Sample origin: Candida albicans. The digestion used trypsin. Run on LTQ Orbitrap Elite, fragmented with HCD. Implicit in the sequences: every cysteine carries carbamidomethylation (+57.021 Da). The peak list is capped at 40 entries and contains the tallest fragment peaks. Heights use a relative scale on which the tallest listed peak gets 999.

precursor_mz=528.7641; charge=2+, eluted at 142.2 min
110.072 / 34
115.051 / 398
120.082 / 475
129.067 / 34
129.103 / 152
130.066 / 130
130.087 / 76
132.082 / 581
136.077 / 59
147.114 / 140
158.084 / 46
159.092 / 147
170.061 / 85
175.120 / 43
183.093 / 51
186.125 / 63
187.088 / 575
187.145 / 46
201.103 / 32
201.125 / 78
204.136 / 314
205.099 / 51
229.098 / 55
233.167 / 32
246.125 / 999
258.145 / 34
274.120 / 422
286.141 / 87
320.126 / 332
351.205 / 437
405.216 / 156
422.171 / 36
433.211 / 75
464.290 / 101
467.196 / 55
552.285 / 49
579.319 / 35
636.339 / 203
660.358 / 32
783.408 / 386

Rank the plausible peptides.
SWFGDIFGK (99%)

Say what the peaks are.
120.08 = Imm-F | 129.10 = y_1-H2O | 130.09 = y_1-NH3 | 147.11 = y_1 | 159.09 = Imm-W | 186.13 = y_2-H2O | 204.14 = y_2 | 205.10 = int(FG) | 246.13 = a_2 | 274.12 = b_2 | 286.14 = int(GDI) | 320.13 = int(FGD) | 351.21 = y_3 | 433.21 = int(FGDI) | 464.29 = y_4 | 579.32 = y_5 | 636.34 = y_6 | 783.41 = y_7